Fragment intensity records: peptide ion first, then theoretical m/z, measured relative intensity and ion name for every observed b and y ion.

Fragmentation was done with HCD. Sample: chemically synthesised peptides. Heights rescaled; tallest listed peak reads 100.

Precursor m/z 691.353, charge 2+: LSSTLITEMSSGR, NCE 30
175.119	3	y(1)
201.123	13	b(2)
319.172	6	y(3)
389.203	11	b(4)
406.204	9	y(4)
502.287	10	b(5)
537.245	17	y(5)
666.288	20	y(6)
767.335	100	y(7)
880.419	92	y(8)
993.503	30	y(9)
1094.551	11	y(10)
1181.583	15	y(11)
1268.615	8	y(12)

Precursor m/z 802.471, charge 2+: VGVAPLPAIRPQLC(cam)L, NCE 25
132.102	1	y(1)
157.097	2	b(2)
256.166	30	b(3)
292.133	7	y(2)
327.203	26	b(4)
405.217	1	y(3)
424.255	7	b(5)
534.305	31	y(9) 2+
537.340	23	b(6)
590.847	3	y(10) 2+
630.328	6	y(5)
634.392	1	b(7)
639.374	40	y(11) 2+
656.909	2	b(13) 2+
674.892	26	y(12) 2+
705.429	1	b(8)
724.426	1	y(13) 2+
736.924	4	b(14) 2+
752.937	1	y(14) 2+
786.429	9	y(6)
818.513	4	b(9)
899.513	5	y(7)
970.550	4	y(8)
974.615	4	b(10)
1067.603	100	y(9)
1180.687	8	y(10)
1199.726	2	b(12)
1277.740	96	y(11)
1312.810	4	b(13)
1348.777	7	y(12)
1504.867	1	y(14)

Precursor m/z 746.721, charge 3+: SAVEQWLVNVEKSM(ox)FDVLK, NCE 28
147.113	9	y(1)
159.076	40	b(2)
258.145	36	b(3)
260.197	9	y(2)
359.265	9	y(3)
387.187	19	b(4)
492.265	4	y(8) 2+
515.246	7	b(5)
556.786	7	y(9) 2+
606.321	8	y(10) 2+
621.361	3	y(5)
663.342	29	y(11) 2+
701.325	7	b(6)
712.876	42	y(12) 2+
768.396	3	y(6)
769.418	51	y(13) 2+
814.409	4	b(7)
855.428	12	y(7)
862.458	97	y(14) 2+
913.478	5	b(8)
926.487	65	y(15) 2+
983.523	7	y(8)
991.009	100	y(16) 2+
1040.543	36	y(17) 2+
1112.566	13	y(9)
1126.589	3	b(10)
1211.634	5	y(10)
1325.677	14	y(11)
1424.745	6	y(12)
1537.829	3	y(13)

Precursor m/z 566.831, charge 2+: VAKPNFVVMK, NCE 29
147.113	11	y(1)
171.113	7	b(2)
278.153	11	y(2)
299.208	3	b(3)
377.222	6	y(3)
378.724	1	b(7) 2+
417.731	6	y(7) 2+
476.290	2	y(4)
481.778	40	y(8) 2+
517.297	12	y(9) 2+
623.359	2	y(5)
657.372	2	b(6)
737.401	4	y(6)
756.440	6	b(7)
834.454	100	y(7)
855.509	7	b(8)
962.549	8	y(8)
986.549	4	b(9)
1033.586	3	y(9)

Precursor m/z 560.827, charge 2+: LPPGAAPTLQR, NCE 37
175.119	5	y(1)
211.144	8	b(2)
303.178	1	y(2)
307.685	2	y(5) 2+
308.197	1	b(3)
343.203	1	y(6) 2+
365.218	1	b(4)
416.262	1	y(3)
436.255	1	b(5)
455.759	21	y(9) 2+
504.285	35	y(10) 2+
507.293	1	b(6)
517.309	1	y(4)
614.362	23	y(5)
685.399	8	y(6)
705.393	1	b(8)
756.436	6	y(7)
813.458	21	y(8)
910.510	100	y(9)
1007.563	1	y(10)

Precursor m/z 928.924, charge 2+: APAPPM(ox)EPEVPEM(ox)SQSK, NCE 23
147.113	1	y(1)
169.097	2	b(2)
234.145	2	y(2)
240.134	1	b(3)
337.187	2	b(4)
362.203	1	y(3)
449.235	2	y(4)
581.275	2	b(6)
596.271	2	y(5)
710.318	6	b(7)
760.834	1	y(13) 2+
809.360	100	y(14) 2+
822.366	13	y(7)
844.879	22	y(15) 2+
893.405	5	y(16) 2+
921.435	7	y(8)
936.413	2	b(9)
1035.482	12	b(10)
1147.530	9	y(10)
1261.577	2	b(12)
1276.573	1	y(11)
1408.612	1	b(13)
1423.608	1	y(12)
1520.661	3	y(13)
1617.714	1	y(14)
1688.751	2	y(15)

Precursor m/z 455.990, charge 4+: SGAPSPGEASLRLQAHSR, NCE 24
145.061	25	b(2)
216.098	20	b(3)
262.151	1	y(2)
313.151	1	b(4)
356.198	5	y(6) 2+
356.540	1	y(9) 3+
380.220	4	y(10) 3+
399.210	1	y(3)
400.183	2	b(5)
434.249	1	y(7) 2+
442.241	1	y(12) 3+
470.247	1	y(4)
474.592	100	y(13) 3+
490.791	3	y(8) 2+
503.602	25	y(14) 3+
534.307	10	y(9) 2+
535.953	84	y(15) 3+
554.257	1	b(7)
559.632	5	y(16) 3+
569.826	14	y(10) 2+
634.347	6	y(11) 2+
662.858	14	y(12) 2+
683.299	1	b(8)
711.384	57	y(13) 2+
711.390	57	y(6)
754.900	13	y(14) 2+
803.426	1	y(15) 2+

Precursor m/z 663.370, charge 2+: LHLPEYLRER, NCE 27
175.119	33	y(1)
251.150	94	b(2)
364.234	96	b(3)
481.756	27	y(7) 2+
538.298	36	y(8) 2+
573.347	5	y(4)
590.330	6	b(5)
606.828	22	y(9) 2+
736.410	12	y(5)
962.505	100	y(7)
1075.589	26	y(8)
1151.621	19	b(9)

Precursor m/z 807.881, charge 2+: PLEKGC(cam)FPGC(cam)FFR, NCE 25
175.119	11	y(1)
211.144	27	b(2)
322.187	4	y(2)
340.187	44	b(3)
468.282	37	b(4)
469.256	4	y(3)
525.303	13	b(5)
629.286	3	y(4)
638.292	45	y(10) 2+
685.334	16	b(6)
686.308	4	y(5)
702.813	64	y(11) 2+
759.355	23	y(12) 2+
783.361	78	y(6)
832.402	38	b(7)
929.455	2	b(8)
930.429	25	y(7)
1090.460	22	y(8)
1146.507	2	b(10)
1147.481	100	y(9)
1275.576	25	y(10)
1293.575	3	b(11)
1404.619	13	y(11)
1440.644	5	b(12)

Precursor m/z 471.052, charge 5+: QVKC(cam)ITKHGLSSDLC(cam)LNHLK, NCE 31
147.113	90	y(1)
228.134	12	b(2)
260.197	45	y(2)
312.695	11	y(5) 2+
392.710	30	y(6) 2+
397.256	38	y(3)
447.243	7	b(12) 3+
449.252	43	y(7) 2+
485.586	6	b(13) 3+
498.589	8	y(13) 3+
506.766	22	y(8) 2+
511.299	90	y(4)
516.260	7	b(4)
523.280	11	b(14) 3+
526.787	6	b(9) 2+
541.287	16	y(14) 3+
550.282	30	y(9) 2+
593.798	43	y(10) 2+
614.318	26	b(16) 3+
624.383	100	y(5)
670.361	5	b(12) 2+
727.875	30	b(13) 2+
730.392	11	b(6)
747.380	10	y(13) 2+
784.413	95	y(6)
784.417	95	b(14) 2+
897.497	19	y(7)
1012.524	14	y(8)

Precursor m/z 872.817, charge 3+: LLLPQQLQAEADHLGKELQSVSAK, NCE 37
147.113	16	y(1)
218.150	8	y(2)
227.175	100	b(2)
305.182	25	y(3)
340.259	2	b(3)
404.250	6	y(4)
491.282	15	y(5)
619.341	6	y(6)
648.867	8	y(12) 2+
706.381	2	y(13) 2+
732.425	10	y(7)
806.420	3	y(15) 2+
841.939	8	y(16) 2+
861.468	9	y(8)
905.968	5	y(17) 2+
962.510	9	y(18) 2+
989.563	4	y(9)
1026.540	5	y(19) 2+
1046.584	25	y(10)
1139.095	8	y(21) 2+
1159.668	8	y(11)
1296.727	10	y(12)
1411.754	4	y(13)
1482.791	3	y(14)

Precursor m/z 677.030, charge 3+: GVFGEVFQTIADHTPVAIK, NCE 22
157.097	21	b(2)
304.166	14	b(3)
361.187	7	b(4)
476.267	9	y(9) 2+
490.230	6	b(5)
589.298	7	b(6)
647.362	15	y(12) 2+
720.896	41	y(13) 2+
770.430	35	y(14) 2+
834.951	14	y(15) 2+
863.462	90	y(16) 2+
936.996	100	y(17) 2+